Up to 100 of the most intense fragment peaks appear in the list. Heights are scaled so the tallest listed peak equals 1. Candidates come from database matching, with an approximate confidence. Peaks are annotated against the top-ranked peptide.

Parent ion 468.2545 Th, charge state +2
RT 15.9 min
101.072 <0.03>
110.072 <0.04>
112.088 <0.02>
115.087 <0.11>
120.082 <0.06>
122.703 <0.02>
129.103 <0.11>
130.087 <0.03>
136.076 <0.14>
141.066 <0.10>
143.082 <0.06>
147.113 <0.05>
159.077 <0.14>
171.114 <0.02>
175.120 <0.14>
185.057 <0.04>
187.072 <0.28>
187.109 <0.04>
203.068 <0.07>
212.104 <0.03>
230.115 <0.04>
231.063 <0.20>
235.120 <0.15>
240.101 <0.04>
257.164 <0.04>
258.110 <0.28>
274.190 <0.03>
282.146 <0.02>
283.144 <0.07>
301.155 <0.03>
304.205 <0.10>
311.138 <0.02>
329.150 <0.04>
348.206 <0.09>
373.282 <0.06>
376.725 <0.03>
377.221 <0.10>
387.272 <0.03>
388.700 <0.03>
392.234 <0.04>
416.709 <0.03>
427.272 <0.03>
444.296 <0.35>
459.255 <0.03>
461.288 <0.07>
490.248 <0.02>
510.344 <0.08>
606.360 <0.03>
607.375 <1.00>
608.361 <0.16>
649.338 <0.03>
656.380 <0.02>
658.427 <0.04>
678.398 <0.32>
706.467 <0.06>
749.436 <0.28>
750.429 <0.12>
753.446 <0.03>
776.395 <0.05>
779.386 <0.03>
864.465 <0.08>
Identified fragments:
175.120  y1
274.190  y2
387.272  y3
444.296  y4
678.398  y6
749.436  y7
864.465  y8
187.072  b2
258.110  b3
329.150  b4
257.164  y2-NH3
427.272  y4-NH3
240.101  b3-H2O
311.138  b4-H2O
159.077  a2
230.115  a3
301.155  a4
459.255  precursor-H2O 2+
112.088  immonium R-NH3
136.076  immonium Y
Possible identities:
1. ADAAYGLVR - 99%
Formula: C41H66N12O13 | Mass error: +7.7 ppm | Bond coverage: 8 of 8 | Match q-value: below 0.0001 | From protein: Propeptide PepSY amd peptidase M4 (DEACI_1129, A0A8S0XAY7) | Location: 745-753 | Organism: Acididesulfobacillus acetoxydans

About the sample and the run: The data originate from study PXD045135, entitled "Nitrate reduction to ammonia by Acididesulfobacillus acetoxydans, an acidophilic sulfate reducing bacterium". Sample origin: Acididesulfobacillus acetoxydans. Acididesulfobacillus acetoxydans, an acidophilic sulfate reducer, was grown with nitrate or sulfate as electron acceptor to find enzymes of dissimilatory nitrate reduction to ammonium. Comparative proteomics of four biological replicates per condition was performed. Sample details: strain: DSM 29876; material: cells; medium: anoxic basal medium with glycerol and yeast extract; time: mid-exponential phase; treatment: sulfate as electron acceptor (20 mM sulfate). The digest was prepared with trypsin. Precursors were fragmented using HCD; instrument: Orbitrap Exploris 480.